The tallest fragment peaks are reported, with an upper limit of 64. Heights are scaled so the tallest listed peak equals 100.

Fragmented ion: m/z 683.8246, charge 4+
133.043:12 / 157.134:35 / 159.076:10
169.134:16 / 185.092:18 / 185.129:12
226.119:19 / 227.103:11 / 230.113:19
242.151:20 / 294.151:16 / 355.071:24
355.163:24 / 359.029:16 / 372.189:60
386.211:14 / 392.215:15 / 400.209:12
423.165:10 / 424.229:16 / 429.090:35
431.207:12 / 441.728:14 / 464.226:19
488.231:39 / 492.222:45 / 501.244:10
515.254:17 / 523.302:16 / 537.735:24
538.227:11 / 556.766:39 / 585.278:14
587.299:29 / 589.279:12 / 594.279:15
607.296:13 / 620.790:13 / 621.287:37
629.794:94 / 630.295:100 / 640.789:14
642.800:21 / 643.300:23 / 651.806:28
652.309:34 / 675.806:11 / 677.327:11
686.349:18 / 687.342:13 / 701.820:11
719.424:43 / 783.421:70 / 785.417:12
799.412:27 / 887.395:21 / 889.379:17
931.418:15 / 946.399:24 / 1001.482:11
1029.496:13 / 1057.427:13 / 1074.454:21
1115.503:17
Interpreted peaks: 294.151 is y2; 431.207 is y3; 488.231 is y4; 587.299 is y5; 783.421 is y7; 392.215 is y7^2+; 501.244 is y15^3+; 227.103 is b2; 355.163 is b3; 492.222 is b4; 589.279 is b5; 799.412 is b7; 400.209 is b7^2+; 1029.496 is b9; 515.254 is b9^2+; 424.229 is y4-CH4SO; 523.302 is y5-CH4SO; 719.424 is y7-CH4SO; 441.728 is b8-H2O^2+; 556.766 is b10-H2O^2+; 607.296 is b11-H2O^2+; 464.226 is a4; 230.113 is int TGA; 133.043 is imm C(cam)
Potential peptides:
1. PEQHPPITETTTGAASNGC[Carbamidomethyl]PVVGHM[Oxidation]K, probable
Modified residues: carbamidomethylation on C19 and oxidation on M25 | Calculated mass: 2731.2694 Da | Precursor error: -0.0 ppm | Backbone bonds with an ion: 12 of 25 | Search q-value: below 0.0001 | Neutral mass: 2731.269 Da | Stretches of unproven order: P1-E2, P6-I7, T8-E9, T12-C19, P20-V21, M25-K26

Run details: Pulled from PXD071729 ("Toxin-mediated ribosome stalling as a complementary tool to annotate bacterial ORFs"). The sample derives from Mycobacterium tuberculosis H37Rv. Digestion was done with trypsin. Run on Orbitrap Eclipse.